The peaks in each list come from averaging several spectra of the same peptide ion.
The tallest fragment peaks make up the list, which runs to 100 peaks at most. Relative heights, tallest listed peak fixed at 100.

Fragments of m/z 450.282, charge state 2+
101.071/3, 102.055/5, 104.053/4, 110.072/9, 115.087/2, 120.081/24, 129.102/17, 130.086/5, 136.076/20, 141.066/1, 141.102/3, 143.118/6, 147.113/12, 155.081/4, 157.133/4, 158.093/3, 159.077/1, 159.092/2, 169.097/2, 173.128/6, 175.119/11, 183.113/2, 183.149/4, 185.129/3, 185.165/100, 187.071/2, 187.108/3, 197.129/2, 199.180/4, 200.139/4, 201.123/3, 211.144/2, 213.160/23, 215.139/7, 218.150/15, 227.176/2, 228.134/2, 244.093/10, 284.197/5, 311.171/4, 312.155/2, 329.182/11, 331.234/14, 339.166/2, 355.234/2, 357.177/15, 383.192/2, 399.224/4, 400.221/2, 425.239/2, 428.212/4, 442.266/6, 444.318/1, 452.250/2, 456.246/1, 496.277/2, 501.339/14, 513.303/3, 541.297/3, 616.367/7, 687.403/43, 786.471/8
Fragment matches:
y1-H2O 129.102
y1-NH3 130.086
y1 147.113
LA-CO internal 157.133
AD-CO internal 159.077
LA internal 185.129
a2 185.165
AD internal 187.071
LL-CO internal 199.180
y2-H2O 200.139
y2-NH3 201.123
b2 213.160
y2 218.150
LL internal 227.176
ADG internal 244.093
b3 284.197
y3 331.234
GLLA internal 355.234
ADGL internal 357.177
b4 399.224
b4 iso1 400.221
y4 444.318
b5 456.246
y5 501.339
y6 616.367
y7 687.403
y8 786.471
Hits:
#1 LVADGLLAK, probability 99%
Modifications: none
Calculated mass: 898.5488 Da
Intensity explained: 65%

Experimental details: The origin of the sample is Escherichia coli. Precursors were fragmented using HCD.